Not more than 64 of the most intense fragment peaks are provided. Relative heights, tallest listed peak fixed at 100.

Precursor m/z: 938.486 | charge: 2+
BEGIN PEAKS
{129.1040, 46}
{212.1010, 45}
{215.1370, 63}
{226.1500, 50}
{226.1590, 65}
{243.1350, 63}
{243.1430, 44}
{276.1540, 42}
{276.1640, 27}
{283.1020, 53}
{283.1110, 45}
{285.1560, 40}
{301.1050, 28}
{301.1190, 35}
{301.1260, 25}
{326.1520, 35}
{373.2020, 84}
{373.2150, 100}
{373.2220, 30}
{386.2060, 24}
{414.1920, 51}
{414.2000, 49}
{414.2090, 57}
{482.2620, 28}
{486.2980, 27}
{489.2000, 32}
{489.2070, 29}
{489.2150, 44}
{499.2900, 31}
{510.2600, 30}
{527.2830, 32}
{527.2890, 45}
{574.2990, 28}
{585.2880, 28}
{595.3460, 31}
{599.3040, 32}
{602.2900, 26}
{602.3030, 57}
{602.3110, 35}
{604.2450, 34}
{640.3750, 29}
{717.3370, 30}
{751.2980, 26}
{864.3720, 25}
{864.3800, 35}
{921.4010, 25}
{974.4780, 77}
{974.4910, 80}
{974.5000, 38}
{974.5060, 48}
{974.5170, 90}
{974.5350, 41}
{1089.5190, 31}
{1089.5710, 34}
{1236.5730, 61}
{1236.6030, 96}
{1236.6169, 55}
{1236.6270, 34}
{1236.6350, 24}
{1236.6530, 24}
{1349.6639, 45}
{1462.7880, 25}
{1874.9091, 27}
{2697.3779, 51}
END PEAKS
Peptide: IEGNLIFDPNNYLPKE
Probability correct: 99%
Modifications: none; Formula: C86H130N20O27; Monoisotopic mass: 1874.9414 Da; Intensity explained: 36%; Cleavages seen: 9 of 15; Source protein: Apolipoprotein B-100 (APOB, P04114); Protein positions: 655-670; Taxon: Homo sapiens; Precursor neutral mass: 1874.957 Da
Fragment ions: y2 = 276.15, y3 = 373.20, y4 = 486.30, y8 = 974.49, y9 = 1089.52, y10 = 1236.60, y11 = 1349.66, y12 = 1462.79, b2 = 243.14, b4 = 414.20, b5 = 527.28, b6 = 640.38, b5-NH3 = 510.26, a2 = 215.14, a4 = 386.21, a5 = 499.29, internal-EGN-H2O = 283.10, internal-GNL = 285.16, internal-EGN = 301.12, internal-PNN = 326.15, internal-PNNY = 489.21, internal-PNNYL = 602.29

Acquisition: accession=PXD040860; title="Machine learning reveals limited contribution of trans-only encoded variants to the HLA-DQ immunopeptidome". The sample was prepared from Homo sapiens. Conditions of this sample: run type: fraction series; strain: IHW09063; material: HLA-homozygous B lymphoblastoid cells; medium: RPMI with 15% fetal bovine serum and sodium pyruvate; extract: HLA-DQ-bound peptides (SPVL3 antibody affinity eluate); fraction: RP-HPLC fraction 25. Take into account that no protease digestion was applied to these peptides. Spectra from TripleTOF 5600.